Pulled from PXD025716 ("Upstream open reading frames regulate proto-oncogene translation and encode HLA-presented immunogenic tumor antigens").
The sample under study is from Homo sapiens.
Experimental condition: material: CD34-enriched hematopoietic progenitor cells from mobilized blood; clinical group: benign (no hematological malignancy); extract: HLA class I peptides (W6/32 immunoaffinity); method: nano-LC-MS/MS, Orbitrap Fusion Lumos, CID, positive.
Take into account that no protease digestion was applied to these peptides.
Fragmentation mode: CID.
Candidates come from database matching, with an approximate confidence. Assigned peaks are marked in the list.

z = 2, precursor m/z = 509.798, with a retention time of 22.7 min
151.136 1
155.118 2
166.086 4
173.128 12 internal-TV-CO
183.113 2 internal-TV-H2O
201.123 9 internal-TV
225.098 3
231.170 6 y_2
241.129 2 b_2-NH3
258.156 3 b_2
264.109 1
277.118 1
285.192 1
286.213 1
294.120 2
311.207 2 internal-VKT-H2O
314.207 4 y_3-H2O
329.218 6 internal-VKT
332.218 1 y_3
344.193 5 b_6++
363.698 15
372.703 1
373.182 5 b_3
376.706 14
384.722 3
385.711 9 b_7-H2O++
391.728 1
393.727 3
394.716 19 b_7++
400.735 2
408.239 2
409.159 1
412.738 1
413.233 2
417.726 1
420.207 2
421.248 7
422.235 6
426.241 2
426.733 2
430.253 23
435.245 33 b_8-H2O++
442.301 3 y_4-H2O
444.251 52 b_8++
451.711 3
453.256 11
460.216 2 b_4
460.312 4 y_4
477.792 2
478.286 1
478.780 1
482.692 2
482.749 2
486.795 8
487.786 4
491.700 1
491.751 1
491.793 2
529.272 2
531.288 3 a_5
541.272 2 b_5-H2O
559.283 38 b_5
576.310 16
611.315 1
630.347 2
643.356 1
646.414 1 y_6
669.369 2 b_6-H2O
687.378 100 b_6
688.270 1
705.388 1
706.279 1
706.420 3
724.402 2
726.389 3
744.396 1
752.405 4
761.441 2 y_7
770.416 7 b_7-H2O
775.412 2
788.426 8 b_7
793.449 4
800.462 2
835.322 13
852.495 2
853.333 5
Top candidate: TRDSVKTVL
Assignment confidence: near certain
Mods: none | Calculated monoisotopic mass: 1017.5819 Da | Bonds covered: 7 of 8 | Organism: Homo sapiens
Likely interfering peptide: SHSSVILKM[+15.9949] (2+), giving 225.098 (b_2); 611.315 (b_6); 706.420 (y_6); 724.402 (b_7); 793.449 (y_7); 852.495 (b_8)